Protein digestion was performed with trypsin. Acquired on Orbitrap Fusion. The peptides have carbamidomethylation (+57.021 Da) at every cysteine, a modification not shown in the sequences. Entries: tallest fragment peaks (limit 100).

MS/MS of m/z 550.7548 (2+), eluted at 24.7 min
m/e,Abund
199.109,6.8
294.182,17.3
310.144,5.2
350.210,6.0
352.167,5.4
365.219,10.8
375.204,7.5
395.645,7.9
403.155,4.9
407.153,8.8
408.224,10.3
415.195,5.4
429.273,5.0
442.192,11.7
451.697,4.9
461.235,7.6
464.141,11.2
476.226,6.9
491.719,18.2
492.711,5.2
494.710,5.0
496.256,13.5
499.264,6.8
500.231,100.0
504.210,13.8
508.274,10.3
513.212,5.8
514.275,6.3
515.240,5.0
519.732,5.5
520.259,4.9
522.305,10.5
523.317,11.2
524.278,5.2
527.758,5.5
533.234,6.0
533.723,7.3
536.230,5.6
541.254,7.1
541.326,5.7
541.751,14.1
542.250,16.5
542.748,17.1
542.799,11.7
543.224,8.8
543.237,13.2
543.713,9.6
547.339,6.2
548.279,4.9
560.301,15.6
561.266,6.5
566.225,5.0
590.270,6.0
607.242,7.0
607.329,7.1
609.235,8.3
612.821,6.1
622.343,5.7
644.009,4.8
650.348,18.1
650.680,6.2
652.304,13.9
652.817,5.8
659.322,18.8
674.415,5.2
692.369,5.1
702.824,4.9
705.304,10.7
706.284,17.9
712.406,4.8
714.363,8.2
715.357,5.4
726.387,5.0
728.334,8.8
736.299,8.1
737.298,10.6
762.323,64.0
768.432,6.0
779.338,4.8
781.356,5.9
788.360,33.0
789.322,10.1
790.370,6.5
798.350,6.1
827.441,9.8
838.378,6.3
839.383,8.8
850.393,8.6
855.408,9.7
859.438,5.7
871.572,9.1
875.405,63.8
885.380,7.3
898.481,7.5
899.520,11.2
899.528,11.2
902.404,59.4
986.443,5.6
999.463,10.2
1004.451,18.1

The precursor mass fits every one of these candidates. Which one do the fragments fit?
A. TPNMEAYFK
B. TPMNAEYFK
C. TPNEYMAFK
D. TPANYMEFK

TPNEYMAFK, choice C.

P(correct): 99%
Identified fragments:
500.231 y8 2+
902.404 y7
788.360 y6
659.322 y5
491.719 y8-NH3 2+
706.284 internal PNEYMA
294.182 y2
542.748 p-NH3 2+ 13C
542.250 p-NH3 2+
541.751 p-H2O 2+
504.210 internal PNEY
496.256 y4
442.192 b4
365.219 y3
999.463 y8
789.322 b7-H2O
407.153 internal NEY
736.299 b6
885.380 y7-NH3
199.109 b2